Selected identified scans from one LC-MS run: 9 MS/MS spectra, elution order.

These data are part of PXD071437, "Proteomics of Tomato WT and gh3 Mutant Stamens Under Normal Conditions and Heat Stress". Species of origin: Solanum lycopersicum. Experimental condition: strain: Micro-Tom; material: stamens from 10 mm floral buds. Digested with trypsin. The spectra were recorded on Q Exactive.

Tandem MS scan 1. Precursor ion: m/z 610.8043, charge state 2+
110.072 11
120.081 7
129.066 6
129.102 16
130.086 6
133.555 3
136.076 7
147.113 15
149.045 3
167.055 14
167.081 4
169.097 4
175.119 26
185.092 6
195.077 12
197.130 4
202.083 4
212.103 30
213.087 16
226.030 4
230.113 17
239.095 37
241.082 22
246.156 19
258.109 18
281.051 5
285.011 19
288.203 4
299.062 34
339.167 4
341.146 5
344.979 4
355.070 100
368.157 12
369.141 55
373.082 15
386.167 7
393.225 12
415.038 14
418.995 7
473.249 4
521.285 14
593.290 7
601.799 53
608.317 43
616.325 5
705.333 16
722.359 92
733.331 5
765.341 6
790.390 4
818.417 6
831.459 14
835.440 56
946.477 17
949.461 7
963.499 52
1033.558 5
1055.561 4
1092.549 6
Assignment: QEQLNSQFAR
ID confidence: 99%
Alternatives: nothing close
Calculated monoisotopic mass: 1219.5945 Da
Peaks accounted for:
imm F 120.081
y1 175.119
int NS 202.083
a2 230.113
b2-17 241.082
y2 246.156
b2 258.109
b3-18 368.157
b3-17 369.141
b3 386.167
y3 393.225
y8-18^2 473.249
y4 521.285
precursor-18^2 601.799
y5 608.317
y6-17 705.333
y6 722.359
y7-17 818.417
y7 835.440
y8-17 946.477
y8 963.499
y9 1092.549

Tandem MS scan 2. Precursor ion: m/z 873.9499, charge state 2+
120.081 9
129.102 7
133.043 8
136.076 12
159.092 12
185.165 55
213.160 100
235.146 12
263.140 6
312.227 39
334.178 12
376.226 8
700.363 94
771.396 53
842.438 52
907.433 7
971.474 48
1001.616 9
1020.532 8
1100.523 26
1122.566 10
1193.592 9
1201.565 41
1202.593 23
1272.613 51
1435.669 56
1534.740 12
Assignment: VIVYATEEAAPERVEA
ID confidence: 99%
Alternatives: nothing close
Calculated monoisotopic mass: 1745.8836 Da
Peaks accounted for:
imm Y 136.076
a2 185.165
b2 213.160
int VY-28 235.146
int VY 263.140
b3 312.227
int VYA 334.178
int IVY 376.226
y6 700.363
y7 771.396
y8 842.438
y9 971.474
y10 1100.523
y11 1201.565
y12 1272.613
y13 1435.669
y14 1534.740

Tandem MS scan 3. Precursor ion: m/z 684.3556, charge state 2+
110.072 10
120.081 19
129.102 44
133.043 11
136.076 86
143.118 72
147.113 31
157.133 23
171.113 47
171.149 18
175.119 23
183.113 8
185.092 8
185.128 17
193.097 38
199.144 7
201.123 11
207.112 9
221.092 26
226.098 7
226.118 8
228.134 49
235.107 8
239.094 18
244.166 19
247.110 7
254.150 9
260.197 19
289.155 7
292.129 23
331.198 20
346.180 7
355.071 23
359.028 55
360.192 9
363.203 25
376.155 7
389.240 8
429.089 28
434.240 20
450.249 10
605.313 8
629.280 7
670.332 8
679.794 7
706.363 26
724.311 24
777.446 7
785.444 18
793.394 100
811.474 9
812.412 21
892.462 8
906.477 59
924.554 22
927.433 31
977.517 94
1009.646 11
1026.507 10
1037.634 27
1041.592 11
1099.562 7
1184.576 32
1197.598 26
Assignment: GLGYALSTTDELK
ID confidence: 99%
Alternatives: nothing close
Calculated monoisotopic mass: 1366.6980 Da
Peaks accounted for:
y1-18 129.102
imm Y 136.076
a2 143.118
y1 147.113
int AL-28 157.133
b2 171.113
int LS-18 183.113
int AL 185.128
int GY-28 193.097
int LS 201.123
int YA-28 207.112
int GY 221.092
b3 228.134
int YA 235.107
y2 260.197
int GYA 292.129
y3 389.240
y5 605.313
y6 706.363
y7 793.394
y8 906.477
y9 977.517
y11 1197.598

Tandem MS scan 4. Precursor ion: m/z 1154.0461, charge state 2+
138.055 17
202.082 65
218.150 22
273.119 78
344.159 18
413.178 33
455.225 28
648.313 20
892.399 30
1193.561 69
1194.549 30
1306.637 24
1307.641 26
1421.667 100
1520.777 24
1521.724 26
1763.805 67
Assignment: SNAASIDQVDLSTLDEDESVAK
ID confidence: 90%
Alternatives: nothing close
Calculated monoisotopic mass: 2306.0761 Da
Peaks accounted for:
b2 202.082
y2 218.150
b3 273.119
b4 344.159
b5-18 413.178
y6 648.313
y8 892.399
y11 1193.561
y12 1306.637
y12 13C 1307.641
y13 1421.667
y16 1763.805

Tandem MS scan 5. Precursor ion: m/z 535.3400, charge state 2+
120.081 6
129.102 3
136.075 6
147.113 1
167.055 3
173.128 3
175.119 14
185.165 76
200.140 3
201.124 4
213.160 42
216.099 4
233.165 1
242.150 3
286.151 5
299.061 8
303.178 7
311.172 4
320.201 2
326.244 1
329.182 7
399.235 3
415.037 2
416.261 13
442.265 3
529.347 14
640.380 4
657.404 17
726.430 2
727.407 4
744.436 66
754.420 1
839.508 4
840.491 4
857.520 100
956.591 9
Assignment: LVLSQILQR
ID confidence: 99%
Alternatives: nothing close
Calculated monoisotopic mass: 1068.6655 Da
Peaks accounted for:
int LS-28 173.128
y1 175.119
a2 185.165
int LS 201.124
b2 213.160
int SQ 216.099
int QI 242.150
y2-17 286.151
y2 303.178
int LSQ-18 311.172
b3 326.244
int LSQ 329.182
y3-17 399.235
y3 416.261
int LSQI 442.265
y4 529.347
y5-17 640.380
y5 657.404
y6-18 726.430
y6-17 727.407
y6 744.436
y7-18 839.508
y7-17 840.491
y7 857.520
y8 956.591

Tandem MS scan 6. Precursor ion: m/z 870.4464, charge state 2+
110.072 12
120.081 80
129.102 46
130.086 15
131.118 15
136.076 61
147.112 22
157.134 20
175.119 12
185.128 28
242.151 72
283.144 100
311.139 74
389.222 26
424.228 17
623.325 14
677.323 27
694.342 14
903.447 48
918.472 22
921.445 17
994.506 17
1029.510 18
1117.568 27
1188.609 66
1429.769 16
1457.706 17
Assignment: YFLQAAQQLSEQWK
ID confidence: 90%
Alternatives: nothing close
Calculated monoisotopic mass: 1738.8679 Da
Peaks accounted for:
imm F 120.081
y1-18 129.102
y1-17 130.086
imm Y 136.076
y1 147.112
int LQ 242.151
a2 283.144
b2 311.139
int FLQ 389.222
b3 424.228
b5 623.325
y5 677.323
y7 918.472
y8-17 1029.510
y9 1117.568
y10 1188.609
y12 1429.769

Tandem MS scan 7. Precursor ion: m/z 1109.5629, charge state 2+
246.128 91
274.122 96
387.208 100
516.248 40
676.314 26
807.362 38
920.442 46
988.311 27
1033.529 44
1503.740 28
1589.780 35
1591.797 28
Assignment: C[Carbamidomethyl]LLELSGNNAIIIMDDADIK
ID confidence: 90%
Alternatives: nothing close
Calculated monoisotopic mass: 2217.1021 Da
Peaks accounted for:
a2 246.128
b2 274.122
b3 387.208
b4 516.248
y6 676.314
y7 807.362
y8 920.442
y9 1033.529
y15 1589.780

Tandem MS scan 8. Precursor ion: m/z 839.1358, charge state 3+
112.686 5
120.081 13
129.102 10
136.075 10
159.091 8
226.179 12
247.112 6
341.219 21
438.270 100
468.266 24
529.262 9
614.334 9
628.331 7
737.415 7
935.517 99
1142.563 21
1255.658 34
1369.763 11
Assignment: SALNDLLKDDGILVIPTVAEPPPK
ID confidence: 90%
Alternatives: nothing close
Calculated monoisotopic mass: 2514.3945 Da
Peaks accounted for:
y1-18 129.102
y3 341.219
y4 438.270
y9^2 468.266
b12^2 628.331
y7 737.415
y9 935.517
b11 1142.563
b12 1255.658

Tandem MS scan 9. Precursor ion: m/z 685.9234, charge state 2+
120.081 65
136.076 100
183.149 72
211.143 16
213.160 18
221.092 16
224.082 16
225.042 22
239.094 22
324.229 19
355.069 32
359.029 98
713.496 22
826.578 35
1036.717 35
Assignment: YGNPIIILNLIK
ID confidence: 90%
Alternatives: nothing close
Calculated monoisotopic mass: 1369.8333 Da
Peaks accounted for:
imm Y 136.076
b2 221.092
int PII 324.229
y6 713.496
y7 826.578
y9 1036.717